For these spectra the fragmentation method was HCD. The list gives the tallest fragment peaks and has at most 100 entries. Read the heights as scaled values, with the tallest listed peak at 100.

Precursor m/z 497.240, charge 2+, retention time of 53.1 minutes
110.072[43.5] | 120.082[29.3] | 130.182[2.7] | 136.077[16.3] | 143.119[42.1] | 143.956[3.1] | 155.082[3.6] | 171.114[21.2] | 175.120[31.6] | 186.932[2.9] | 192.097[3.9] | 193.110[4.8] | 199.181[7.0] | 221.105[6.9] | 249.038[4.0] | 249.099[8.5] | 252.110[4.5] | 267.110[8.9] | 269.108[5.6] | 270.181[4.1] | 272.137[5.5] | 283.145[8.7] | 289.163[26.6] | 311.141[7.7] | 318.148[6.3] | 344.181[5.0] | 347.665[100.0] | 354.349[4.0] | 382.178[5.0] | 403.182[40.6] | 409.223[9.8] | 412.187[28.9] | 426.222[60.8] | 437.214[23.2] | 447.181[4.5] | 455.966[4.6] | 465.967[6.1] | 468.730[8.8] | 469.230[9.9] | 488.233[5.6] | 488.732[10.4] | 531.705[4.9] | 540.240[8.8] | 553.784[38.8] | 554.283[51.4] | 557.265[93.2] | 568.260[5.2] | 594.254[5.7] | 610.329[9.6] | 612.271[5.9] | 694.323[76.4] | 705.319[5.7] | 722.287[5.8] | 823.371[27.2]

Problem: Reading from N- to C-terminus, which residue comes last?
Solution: R, that is, arginine.

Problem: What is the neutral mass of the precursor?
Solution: 992.465 Da, the result of (m/z minus 1.00728) times 2.

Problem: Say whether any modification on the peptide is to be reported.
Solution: None.

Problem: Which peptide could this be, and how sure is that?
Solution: {"GLEHMHNR": "99%"}

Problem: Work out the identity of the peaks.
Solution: y1 175.120; y2 289.163; y3 426.222; y4 557.265; y5 694.323; y5++ 347.665; y6 823.371; y6++ 412.187; y7++ 468.730; b2 171.114; b4 437.214; b5 568.260; b6 705.319; y2-NH3 272.137; y4-NH3 540.240; y6-H2O++ 403.182; a2 143.119; a4 409.223; precursor-H2O++ 488.233; precursor-NH3++ 488.732; EH-H2O internal 249.099; HN internal 252.110; EH internal 267.110; HM internal 269.108; immonium H 110.072; y7++ isotope 469.230